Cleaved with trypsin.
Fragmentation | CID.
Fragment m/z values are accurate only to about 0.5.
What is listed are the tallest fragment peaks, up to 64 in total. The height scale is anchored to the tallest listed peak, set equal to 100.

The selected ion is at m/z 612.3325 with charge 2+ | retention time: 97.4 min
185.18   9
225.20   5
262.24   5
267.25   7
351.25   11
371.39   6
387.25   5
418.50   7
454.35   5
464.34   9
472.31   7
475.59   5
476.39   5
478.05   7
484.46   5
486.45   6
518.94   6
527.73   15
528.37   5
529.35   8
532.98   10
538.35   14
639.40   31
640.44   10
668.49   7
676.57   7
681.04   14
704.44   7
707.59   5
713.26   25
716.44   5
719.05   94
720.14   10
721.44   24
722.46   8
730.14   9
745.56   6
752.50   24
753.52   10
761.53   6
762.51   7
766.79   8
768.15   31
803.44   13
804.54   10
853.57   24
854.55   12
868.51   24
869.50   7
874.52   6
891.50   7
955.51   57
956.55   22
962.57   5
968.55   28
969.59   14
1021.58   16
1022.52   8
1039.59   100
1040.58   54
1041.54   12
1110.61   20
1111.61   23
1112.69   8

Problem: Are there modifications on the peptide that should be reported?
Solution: None to report.

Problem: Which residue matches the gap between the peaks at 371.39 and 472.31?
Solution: The match is threonine (T): gap 100.92, residue mass 101.05.

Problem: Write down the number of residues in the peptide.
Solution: Number of residues: 11.

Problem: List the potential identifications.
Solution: IAADTLTYLDK, 0.99

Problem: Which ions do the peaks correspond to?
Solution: 262.24: y2; 538.35: y4; 639.40: y5; 752.50: y6; 853.57: y7; 968.55: y8; 1039.59: y9; 1110.61: y10; 185.18: b2; 371.39: b4; 472.31: b5; 962.57: b9; 1021.58: y9-H2O; 454.35: b5-H2O; 668.49: b7-H2O; 640.44: y5 isotope; 753.52: y6 isotope; 854.55: y7 isotope; 969.59: y8 isotope; 1040.58: y9 isotope

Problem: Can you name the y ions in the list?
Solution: y2, y4, y5, y6, y7, y8, y9 and y10.